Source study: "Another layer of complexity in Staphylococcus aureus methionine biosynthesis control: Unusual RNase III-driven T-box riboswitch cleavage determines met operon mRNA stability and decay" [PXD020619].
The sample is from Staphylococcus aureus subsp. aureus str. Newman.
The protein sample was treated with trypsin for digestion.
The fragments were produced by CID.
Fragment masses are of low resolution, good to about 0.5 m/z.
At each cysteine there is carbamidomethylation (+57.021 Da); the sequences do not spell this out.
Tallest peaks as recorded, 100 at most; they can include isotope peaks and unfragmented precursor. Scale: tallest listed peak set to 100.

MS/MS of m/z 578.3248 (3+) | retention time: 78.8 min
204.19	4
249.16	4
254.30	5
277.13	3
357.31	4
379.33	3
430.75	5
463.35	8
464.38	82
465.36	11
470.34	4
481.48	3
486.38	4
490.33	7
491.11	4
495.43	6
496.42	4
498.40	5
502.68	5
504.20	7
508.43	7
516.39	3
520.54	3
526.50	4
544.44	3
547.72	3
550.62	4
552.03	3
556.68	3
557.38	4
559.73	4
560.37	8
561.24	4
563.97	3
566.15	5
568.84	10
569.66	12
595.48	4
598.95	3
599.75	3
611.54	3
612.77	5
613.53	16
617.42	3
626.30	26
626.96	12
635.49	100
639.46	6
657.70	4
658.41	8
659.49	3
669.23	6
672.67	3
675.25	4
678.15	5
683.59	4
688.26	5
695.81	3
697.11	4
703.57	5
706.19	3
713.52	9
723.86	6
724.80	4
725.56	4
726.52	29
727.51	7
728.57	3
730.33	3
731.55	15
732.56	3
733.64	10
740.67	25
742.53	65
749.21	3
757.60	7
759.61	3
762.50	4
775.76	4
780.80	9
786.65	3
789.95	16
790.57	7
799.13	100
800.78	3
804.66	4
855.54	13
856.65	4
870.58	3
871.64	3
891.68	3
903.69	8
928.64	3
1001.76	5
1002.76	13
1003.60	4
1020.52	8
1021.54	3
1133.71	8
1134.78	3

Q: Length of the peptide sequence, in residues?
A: 14 residues.

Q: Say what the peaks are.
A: 254.30 -> y2 | 379.33 -> b3 | 464.38 -> y4 | 465.36 -> y4 M+1 | 490.33 -> b4-H2O | 508.43 -> b4 | 568.84 -> b9-H2O²⁺ | 569.66 -> y9²⁺ or b9-NH3²⁺ | 595.48 -> b5 | 613.53 -> y10²⁺ | 626.30 -> b10-H2O²⁺ | 635.49 -> b10²⁺ | 713.52 -> b6-H2O | 726.52 -> y6 | 727.51 -> y6 M+1 | 731.55 -> b6 | 732.56 -> b6 M+1 | 733.64 -> y12-H2O²⁺ | 740.67 -> b12²⁺ | 742.53 -> y12²⁺ | 789.95 -> b13²⁺ or y13-H2O²⁺ | 799.13 -> y13²⁺ | 855.54 -> y7 | 856.65 -> y7 M+1

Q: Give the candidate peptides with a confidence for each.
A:
1. K(+8)IEESK(+8)FEFDPLVK(+8) (99%)